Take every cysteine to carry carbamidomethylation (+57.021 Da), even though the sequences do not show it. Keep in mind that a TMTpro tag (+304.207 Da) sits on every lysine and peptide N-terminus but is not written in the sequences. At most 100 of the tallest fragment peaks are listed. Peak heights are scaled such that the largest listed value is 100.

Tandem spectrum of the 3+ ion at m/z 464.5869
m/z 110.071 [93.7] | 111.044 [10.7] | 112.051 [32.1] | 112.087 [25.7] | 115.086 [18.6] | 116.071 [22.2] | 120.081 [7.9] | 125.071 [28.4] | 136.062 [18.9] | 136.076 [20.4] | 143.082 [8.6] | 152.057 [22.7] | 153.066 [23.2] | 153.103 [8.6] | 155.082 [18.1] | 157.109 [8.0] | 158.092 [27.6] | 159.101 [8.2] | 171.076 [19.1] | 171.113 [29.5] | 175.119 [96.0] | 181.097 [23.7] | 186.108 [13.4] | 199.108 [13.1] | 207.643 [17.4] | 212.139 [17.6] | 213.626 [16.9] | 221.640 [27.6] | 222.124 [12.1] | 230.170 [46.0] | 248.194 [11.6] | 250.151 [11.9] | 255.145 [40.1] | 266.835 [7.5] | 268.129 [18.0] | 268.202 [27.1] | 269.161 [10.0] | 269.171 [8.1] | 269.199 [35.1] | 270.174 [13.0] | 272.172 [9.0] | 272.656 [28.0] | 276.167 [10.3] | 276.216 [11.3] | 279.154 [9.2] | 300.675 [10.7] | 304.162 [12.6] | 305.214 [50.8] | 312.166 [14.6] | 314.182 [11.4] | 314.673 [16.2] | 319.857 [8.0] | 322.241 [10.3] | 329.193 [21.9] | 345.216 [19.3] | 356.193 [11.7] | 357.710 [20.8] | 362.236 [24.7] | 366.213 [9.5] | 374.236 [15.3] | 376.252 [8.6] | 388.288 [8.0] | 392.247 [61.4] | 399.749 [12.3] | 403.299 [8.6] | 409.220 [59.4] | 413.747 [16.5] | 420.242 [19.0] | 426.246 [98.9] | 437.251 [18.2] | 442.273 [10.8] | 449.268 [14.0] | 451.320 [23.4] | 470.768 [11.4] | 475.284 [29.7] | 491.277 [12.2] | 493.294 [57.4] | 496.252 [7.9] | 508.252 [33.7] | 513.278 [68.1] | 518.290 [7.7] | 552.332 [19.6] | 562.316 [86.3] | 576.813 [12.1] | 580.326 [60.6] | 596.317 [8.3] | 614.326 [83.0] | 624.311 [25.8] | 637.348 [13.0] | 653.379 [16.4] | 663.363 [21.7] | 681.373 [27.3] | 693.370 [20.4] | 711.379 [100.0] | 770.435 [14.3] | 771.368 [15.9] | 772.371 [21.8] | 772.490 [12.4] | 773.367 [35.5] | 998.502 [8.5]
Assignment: STSTPTSPGPR
Probability correct: 99%
Modifications: only the fixed ones
Elemental formula: C52[13C]7H99N15[15N]2O21
Calculated monoisotopic mass: 1390.7377 Da
Explained intensity: 51%
Bonds covered: 10 of 10
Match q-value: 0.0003
Source protein: Ataxin-2-like protein (ATXN2L, Q8WWM7)
Position in protein: 678-688
Order not shown by the fragments: none
Interpreted peaks: 112.087: immonium R-NH3, 155.082: int(PG), 157.109: y1-H2O, 158.092: y1-NH3, 171.113: int(TP-CO), 175.119: y1, 181.097: int(TP-H2O), 199.108: int(TP), 213.626: y4++, 255.145: y2-NH3, 272.172: y2, 305.214: whole tag, 312.166: y3-NH3, 329.193: y3, 356.193: y7++, 392.247: b1, 409.220: y4-NH3, 426.246: y4, 475.284: b2-H2O, 493.294: b2, 496.252: y5-NH3, 513.278: y5, 552.332: a3, 562.316: b3-H2O, 580.326: b3, 596.317: y6-H2O, 614.326: y6, 653.379: a4, 663.363: b4-H2O, 681.373: b4, 693.370: y7-H2O, 711.379: y7

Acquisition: Organism(s): Homo sapiens. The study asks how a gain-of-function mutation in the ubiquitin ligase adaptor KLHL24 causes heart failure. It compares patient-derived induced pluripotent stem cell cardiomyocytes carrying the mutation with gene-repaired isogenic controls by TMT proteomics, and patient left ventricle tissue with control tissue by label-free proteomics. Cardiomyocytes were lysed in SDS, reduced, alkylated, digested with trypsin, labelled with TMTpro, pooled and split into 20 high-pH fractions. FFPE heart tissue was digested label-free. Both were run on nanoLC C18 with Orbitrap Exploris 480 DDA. Protein digestion was performed with trypsin. These are HCD spectra acquired on Orbitrap Exploris 480.